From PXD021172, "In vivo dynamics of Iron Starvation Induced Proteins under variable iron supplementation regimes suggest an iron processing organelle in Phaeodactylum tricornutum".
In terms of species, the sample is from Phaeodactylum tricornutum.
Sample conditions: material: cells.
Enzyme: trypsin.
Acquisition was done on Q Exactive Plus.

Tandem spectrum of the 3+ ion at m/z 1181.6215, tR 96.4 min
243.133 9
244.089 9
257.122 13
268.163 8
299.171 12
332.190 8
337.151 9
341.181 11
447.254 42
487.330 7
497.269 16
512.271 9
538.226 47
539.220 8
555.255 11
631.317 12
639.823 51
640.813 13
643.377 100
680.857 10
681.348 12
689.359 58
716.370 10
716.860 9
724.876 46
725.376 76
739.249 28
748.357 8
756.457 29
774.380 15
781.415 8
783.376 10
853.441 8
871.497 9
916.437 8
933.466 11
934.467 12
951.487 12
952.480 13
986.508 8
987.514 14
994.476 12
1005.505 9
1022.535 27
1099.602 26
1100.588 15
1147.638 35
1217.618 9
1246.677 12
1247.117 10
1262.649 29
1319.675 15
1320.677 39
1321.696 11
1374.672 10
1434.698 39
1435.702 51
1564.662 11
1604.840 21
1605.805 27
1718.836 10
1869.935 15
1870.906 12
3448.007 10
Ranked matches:
#1 QPQNSPLSVAQQVALIYTGIN[Deamidated]GYLDDLPVSNVK: 85%
Modified residues: deamidation on N21
Chemical formula: C158H252N40O52
Calculated mass: 3541.8304 Da
Mass error: +3.5 ppm
Explained intensity: 44%
Bond coverage: 14 of 32
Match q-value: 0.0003
Observed mass: 3541.843 Da
Order not fixed by the main ion series: Q1-S5, P6-V9, Q11-Y17, G19-I20, P28-V29, S30-K33
Peak labels:
y6	643.377
y13 M+1	1435.702
b5-NH3	538.226
y4	447.254
y13	1434.698
y11	1262.649
y7	756.457
b10	1022.535
y10	1099.602
y15	1604.840
internal PVSNV	497.269
y12	1319.675
internal VAQ	299.171
b9	951.487
b9-NH3	934.467
b5	555.255
b9-H2O	933.466
y8	871.497
b3-NH3	337.151
b10-NH3	1005.505
b7-NH3	748.357
y9	986.508
y16++	853.441